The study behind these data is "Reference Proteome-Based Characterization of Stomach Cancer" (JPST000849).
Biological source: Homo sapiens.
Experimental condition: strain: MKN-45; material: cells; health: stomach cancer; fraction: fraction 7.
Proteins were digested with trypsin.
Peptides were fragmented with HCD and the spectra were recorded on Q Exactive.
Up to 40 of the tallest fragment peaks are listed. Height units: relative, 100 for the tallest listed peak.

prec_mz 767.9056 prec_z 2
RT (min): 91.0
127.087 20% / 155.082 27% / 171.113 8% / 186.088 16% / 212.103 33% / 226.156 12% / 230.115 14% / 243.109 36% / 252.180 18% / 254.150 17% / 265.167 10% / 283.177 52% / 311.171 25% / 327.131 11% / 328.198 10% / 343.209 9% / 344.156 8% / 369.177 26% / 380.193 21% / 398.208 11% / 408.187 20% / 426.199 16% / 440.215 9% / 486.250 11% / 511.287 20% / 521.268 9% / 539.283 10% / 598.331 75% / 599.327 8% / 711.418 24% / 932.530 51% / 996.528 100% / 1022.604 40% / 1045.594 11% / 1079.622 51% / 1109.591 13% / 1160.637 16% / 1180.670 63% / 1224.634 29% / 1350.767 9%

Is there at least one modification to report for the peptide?
Yes, oxidation on M13 and a heavy SILAC label on K15.

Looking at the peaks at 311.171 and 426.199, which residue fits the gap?
The observed gap, 115.028, agrees with the residue mass of aspartate (D), 115.027.

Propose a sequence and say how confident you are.
GPGVDLPSVNLSM[Oxidation]PK[Label:13C(6)15N(2)]
Confidence: secure

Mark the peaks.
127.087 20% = a2 / 155.082 27% = b2 / 171.113 8% = unknown / 186.088 16% = unknown / 212.103 33% = b3 / 226.156 12% = unknown / 230.115 14% = unknown / 243.109 36% = unknown / 252.180 18% = y2 / 254.150 17% = PGV internal / 265.167 10% = unknown / 283.177 52% = a4 / 311.171 25% = b4 / 327.131 11% = unknown / 328.198 10% = unknown / 343.209 9% = unknown / 344.156 8% = unknown / 369.177 26% = PGVD internal / 380.193 21% = unknown / 398.208 11% = y7-NH3++ / 408.187 20% = b5-H2O / 426.199 16% = b5 / 440.215 9% = unknown / 486.250 11% = y4 / 511.287 20% = a6 / 521.268 9% = b6-H2O / 539.283 10% = b6 / 598.331 75% = unknown / 599.327 8% = y5 / 711.418 24% = unknown / 932.530 51% = y9-CH4SO / 996.528 100% = y9 / 1022.604 40% = unknown / 1045.594 11% = unknown / 1079.622 51% = unknown / 1109.591 13% = unknown / 1160.637 16% = y11-CH4SO / 1180.670 63% = unknown / 1224.634 29% = y11 / 1350.767 9% = unknown

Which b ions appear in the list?
b2, b3, b4, b5 and b6.

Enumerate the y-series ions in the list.
y2, y4, y5, y9 and y11.

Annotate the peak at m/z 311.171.
What appears at m/z 311.171 is b4, namely the first 4 residues (GPGV), charge 1+.

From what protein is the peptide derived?
Neuroblast differentiation-associated protein AHNAK (AHNAK, Q09666), residues 5282 to 5296.